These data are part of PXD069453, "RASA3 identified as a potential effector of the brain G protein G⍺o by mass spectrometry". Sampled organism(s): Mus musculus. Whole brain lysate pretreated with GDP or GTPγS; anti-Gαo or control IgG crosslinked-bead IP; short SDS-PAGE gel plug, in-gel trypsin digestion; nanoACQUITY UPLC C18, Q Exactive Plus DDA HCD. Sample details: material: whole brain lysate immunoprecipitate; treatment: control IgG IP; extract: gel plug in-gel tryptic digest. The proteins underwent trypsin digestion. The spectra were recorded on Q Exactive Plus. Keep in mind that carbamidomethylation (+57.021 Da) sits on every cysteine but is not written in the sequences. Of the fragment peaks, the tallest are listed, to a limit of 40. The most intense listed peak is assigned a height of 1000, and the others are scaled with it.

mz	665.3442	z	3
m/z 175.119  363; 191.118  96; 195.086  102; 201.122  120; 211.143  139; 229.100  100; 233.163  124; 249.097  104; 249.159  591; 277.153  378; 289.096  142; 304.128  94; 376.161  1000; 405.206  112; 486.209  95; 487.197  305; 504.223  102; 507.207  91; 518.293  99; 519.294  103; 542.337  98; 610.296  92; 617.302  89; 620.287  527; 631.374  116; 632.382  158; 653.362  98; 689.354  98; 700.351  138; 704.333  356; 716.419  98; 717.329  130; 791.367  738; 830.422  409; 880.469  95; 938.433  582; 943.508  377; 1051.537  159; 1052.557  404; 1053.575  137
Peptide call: FALCQPLLLFSSLQHGY
Estimated confidence: almost certain, 99%
Other candidates: -
Theoretical neutral mass: 1993.0132 Da
Matched intensity: 58%
Backbone bonds with an ion: 10 of 16
Protein: TBC1 domain family member 24 (Tbc1d24, Q3UUG6)
Location: 361-377
Measured neutral mass: 1993.011 Da
Peptide ends: one end was not made by the enzyme
Fragment annotation: 191.118 -> a2, 195.086 -> int(HG), 201.122 -> int(SL), 211.143 -> int(PL), 289.096 -> int(CQ), 376.161 -> y3, 486.209 -> y4-H2O, 487.197 -> y4-NH3, 504.223 -> y4, 617.302 -> y5, 620.287 -> b5, 704.333 -> y6, 717.329 -> b6, 791.367 -> y7, 830.422 -> b7, 938.433 -> y8, 943.508 -> b8